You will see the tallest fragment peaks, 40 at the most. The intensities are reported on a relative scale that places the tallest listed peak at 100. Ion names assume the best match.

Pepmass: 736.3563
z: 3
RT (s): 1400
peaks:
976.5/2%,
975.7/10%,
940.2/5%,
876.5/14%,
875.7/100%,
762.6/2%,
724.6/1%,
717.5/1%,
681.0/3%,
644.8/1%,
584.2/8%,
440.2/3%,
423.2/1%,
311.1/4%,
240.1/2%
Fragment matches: 681.0 y13²⁺ | 762.6 y14²⁺ | 875.7 y16²⁺ | 584.2 y16³⁺ | 940.2 y17²⁺ | 975.7 y18²⁺ | 311.1 b3-H2O | 440.2 b4-H2O
Candidate: EQAEPEYTEGVTTAKPTAER
Match confidence: very likely, 90%
Calculated mass: 2206.0390 Da
Precursor error: +3.7 ppm
Explained intensity: 86%
Bonds covered: 5 of 19
From protein: DNA translocase FtsK (ftsK, P9WNA3)
Location: 725-744
Organism: Mycobacterium tuberculosis
Order taken from the database: E1-Q2, P5-E6, T8-R20

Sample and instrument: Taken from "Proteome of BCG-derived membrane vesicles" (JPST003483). In terms of species, the sample is from Mycobacterium tuberculosis variant bovis BCG. Sample conditions: strain: BCG; material: membrane vesicles; extract: SDS-PAGE in-gel tryptic digest. The proteins had been digested by trypsin. The mass spectrometer was LTQ Orbitrap Velos Pro. The fragment scans are low resolution (about ±0.5 m/z).